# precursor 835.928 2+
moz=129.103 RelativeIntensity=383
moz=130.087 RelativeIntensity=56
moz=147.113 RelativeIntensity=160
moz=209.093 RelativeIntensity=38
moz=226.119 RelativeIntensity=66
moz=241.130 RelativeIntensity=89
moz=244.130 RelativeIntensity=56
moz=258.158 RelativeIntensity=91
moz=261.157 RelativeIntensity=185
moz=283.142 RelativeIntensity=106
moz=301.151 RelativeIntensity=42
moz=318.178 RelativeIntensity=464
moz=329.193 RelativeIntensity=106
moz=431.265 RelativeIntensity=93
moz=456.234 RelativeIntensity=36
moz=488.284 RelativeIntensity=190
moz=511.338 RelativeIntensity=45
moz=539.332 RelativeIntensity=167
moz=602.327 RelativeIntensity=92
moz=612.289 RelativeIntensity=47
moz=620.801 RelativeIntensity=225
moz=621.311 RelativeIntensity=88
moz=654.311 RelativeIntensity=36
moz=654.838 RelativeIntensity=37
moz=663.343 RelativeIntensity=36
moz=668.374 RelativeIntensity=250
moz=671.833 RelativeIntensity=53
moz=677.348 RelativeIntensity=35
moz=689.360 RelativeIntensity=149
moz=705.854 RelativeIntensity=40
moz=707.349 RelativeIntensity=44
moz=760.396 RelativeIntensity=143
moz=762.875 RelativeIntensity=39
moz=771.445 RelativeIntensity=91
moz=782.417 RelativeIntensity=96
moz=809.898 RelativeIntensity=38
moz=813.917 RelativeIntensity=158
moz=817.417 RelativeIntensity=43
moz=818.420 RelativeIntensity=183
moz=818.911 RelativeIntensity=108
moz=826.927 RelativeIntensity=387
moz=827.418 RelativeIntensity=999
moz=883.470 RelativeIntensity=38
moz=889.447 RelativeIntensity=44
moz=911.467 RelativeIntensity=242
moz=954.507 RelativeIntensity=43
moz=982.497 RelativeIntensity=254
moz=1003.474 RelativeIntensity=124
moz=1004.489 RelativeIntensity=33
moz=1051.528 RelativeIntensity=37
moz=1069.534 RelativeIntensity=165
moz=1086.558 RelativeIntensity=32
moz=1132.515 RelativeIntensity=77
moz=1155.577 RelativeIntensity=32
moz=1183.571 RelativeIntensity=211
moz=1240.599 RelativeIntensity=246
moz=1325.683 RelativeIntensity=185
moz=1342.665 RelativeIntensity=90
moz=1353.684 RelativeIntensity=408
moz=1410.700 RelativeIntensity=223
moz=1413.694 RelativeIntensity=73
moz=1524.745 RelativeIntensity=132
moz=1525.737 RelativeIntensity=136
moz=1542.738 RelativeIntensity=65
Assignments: 147.113 = y1 +K; 261.157 = y2 +N; 318.178 = y3 +G; 431.265 = y4 +L; 488.284 = y5 +G; 602.327 = y6 +N; 689.360 = y7 +S; 760.396 = y8 +A; 889.447 = y9 +E; 1003.474 = y10 +N; 1342.665 = y13 +PIE; 671.833 = y13++; 1413.694 = y14 +A; 707.349 = y14++; 258.158 = b2 +TR; 329.193 = b3 +A; 539.332 = b5 +PI; 668.374 = b6 +E; 782.417 = b7 +N; 911.467 = b8 +E; 456.234 = b8++; 982.497 = b9 +A; 1069.534 = b10 +S; 1183.571 = b11 +N; 1240.599 = b12 +G; 620.801 = b12++; 1353.684 = b13 +L; 677.348 = b13++; 1410.700 = b14 +G; 705.854 = b14++; 1524.745 = b15 +N; 762.875 = b15++; 129.103 = y1-H2O; 130.087 = y1-NH3; 244.130 = y2-NH3; 301.151 = y3-NH3; 241.130 = b2-NH3; 1051.528 = b10-H2O; 612.289 = b12-NH3++; 511.338 = a5; 883.470 = a8; 954.507 = a9; 1155.577 = a11; 1325.683 = a13; 826.927 = precursor-H2O++; 827.418 = precursor-NH3++; 654.311 = int(PIENEA); 1525.737 = b15 M+1
Peptide call: TRAPIENEASNGLGNK [very strong]
Chemical formula: C68H115N23O26
Theoretical neutral mass: 1669.8384 Da
Protein: Peptidyl-prolyl cis-trans isomerase (ppiB-2, Q72AW7)
Location: 64-79
Protein's organism: Nitratidesulfovibrio vulgaris
Precursor neutral mass: 1669.841 Da
Order not fixed by the main ion series: T1-R2, P4-I5

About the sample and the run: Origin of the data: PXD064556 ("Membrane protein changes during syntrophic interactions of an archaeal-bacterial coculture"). The study's record names Nitratidesulfovibrio vulgaris str. Hildenborough and Methanococcus maripaludis S2. Protease for the digest: trypsin. Tandem mass spectra were obtained on Orbitrap Exploris 480 by means of HCD fragmentation.